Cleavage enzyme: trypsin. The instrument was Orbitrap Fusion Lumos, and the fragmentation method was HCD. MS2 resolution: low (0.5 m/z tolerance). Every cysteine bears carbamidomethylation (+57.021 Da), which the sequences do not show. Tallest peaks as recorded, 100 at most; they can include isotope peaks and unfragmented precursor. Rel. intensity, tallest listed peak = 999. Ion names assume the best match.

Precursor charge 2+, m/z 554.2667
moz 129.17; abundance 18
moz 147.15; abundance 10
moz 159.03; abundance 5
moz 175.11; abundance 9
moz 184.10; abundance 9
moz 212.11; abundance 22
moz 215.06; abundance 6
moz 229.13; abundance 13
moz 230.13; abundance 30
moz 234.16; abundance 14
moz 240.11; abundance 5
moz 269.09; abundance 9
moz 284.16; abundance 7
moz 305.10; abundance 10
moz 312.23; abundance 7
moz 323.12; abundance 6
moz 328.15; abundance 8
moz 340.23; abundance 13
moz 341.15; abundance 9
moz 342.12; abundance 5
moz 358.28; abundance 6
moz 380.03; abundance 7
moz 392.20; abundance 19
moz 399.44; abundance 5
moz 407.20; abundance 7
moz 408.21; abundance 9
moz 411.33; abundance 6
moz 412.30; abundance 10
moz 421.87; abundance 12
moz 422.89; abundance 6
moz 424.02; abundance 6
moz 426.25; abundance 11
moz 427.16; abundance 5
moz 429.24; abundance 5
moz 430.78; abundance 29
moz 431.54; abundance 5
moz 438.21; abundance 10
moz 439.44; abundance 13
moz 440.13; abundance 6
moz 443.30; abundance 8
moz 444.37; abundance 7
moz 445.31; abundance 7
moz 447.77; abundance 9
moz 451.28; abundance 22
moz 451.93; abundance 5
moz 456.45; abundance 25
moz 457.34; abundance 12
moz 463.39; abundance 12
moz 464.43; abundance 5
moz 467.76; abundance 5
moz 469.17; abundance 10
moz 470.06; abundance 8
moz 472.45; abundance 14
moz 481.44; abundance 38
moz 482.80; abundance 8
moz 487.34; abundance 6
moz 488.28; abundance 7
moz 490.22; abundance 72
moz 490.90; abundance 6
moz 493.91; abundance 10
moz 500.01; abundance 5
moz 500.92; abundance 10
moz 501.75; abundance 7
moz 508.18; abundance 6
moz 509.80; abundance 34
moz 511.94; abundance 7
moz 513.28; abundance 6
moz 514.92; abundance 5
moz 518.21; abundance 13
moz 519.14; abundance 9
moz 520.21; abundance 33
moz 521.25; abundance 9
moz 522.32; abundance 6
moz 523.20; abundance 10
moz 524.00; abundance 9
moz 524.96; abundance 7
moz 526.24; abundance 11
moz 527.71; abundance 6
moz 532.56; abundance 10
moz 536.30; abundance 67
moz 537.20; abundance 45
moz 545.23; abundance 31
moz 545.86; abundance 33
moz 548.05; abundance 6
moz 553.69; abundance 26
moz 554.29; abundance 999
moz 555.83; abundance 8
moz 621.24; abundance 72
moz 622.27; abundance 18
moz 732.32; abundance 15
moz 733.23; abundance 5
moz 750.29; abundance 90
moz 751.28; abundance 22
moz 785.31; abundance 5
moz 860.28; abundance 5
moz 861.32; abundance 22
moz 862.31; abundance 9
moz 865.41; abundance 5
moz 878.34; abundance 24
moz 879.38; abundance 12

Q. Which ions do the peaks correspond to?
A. 147.15 [y1], 212.11 [b3-18], 230.13 [b3], 234.16 [y2], 305.10 [y3], 392.20 [y4], 469.17 [b5-18], 490.22 [y10^2+], 520.21 [y6], 521.25 [y6 iso1], 545.23 [parent-18^2+], 621.24 [y7], 622.27 [y7 iso1], 732.32 [y8-18], 733.23 [y8-18 iso1], 750.29 [y8], 751.28 [y8 iso1], 785.31 [b9-18], 860.28 [y9-18], 861.32 [y9-17], 862.31 [y9-17 iso1], 878.34 [y9], 879.38 [y9 iso1]

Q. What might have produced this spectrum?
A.
#1 AGTQETGASASK (0.99)

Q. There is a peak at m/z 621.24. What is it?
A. The peak at m/z 621.24 belongs to y7, i.e. the last 7 residues (TGASASK), charge 1+.

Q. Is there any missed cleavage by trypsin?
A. None present.

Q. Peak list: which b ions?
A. b3.

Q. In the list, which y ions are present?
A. y1, y2, y3, y4, y6, y7, y8, y9 and y10.